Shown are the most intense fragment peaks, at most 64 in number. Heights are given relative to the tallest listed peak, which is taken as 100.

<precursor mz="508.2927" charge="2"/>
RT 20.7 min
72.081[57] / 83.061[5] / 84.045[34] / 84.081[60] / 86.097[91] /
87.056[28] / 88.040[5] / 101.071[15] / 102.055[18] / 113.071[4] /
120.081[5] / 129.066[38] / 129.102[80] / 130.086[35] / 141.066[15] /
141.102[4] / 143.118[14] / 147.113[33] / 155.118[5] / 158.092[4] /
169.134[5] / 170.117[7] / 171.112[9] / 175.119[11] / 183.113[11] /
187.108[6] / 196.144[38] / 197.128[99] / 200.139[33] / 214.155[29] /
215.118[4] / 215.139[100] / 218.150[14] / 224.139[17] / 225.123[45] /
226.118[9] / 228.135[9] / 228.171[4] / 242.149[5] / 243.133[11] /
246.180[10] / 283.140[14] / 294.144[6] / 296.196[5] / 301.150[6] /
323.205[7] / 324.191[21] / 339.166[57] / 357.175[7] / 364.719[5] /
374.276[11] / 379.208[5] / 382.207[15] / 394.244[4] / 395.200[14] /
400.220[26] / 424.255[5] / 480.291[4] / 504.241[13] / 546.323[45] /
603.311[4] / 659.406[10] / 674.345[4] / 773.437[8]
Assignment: ELNIGDKVK
Confidence: 99%
Mods: none | Formula: C44H78N12O15 | Theoretical neutral mass: 1014.5710 Da | Precursor error: -0.1 ppm | Matched intensity: 63% | Bonds covered: 6 of 8 | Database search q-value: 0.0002 | Protein: Sulfate adenylyltransferase (sat, A0A0B6AI89) | Location: 88-96 | Organism: Priestia megaterium | Residues the ladder does not order: E1-L2, G5-D6
Marked peaks: 72.08: imm V | 84.05: imm E-H2O | 84.08: imm K-NH3 | 86.10: imm L/I | 87.06: imm N | 88.04: imm D | 102.06: a1 | 129.10: y1-H2O | 130.09: y1-NH3 | 143.12: IG-CO internal | 147.11: y1 | 171.11: IG internal | 200.14: LN-CO internal | 215.14: a2 | 225.12: b2-H2O | 228.14: LN internal | 228.17: y2-H2O | 243.13: b2 | 246.18: y2 | 301.15: GDK internal | 339.17: b3-H2O | 357.18: b3 | 374.28: y3 | 400.22: GDKV internal | 546.32: y5 | 659.41: y6

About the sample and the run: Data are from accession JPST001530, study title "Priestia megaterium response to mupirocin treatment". Sample from Priestia megaterium NBRC 15308 = ATCC 14581. The sample: strain: NBRC 15308 (ATCC 14581). The peptides come from proteins digested with trypsin. Run on Q Exactive.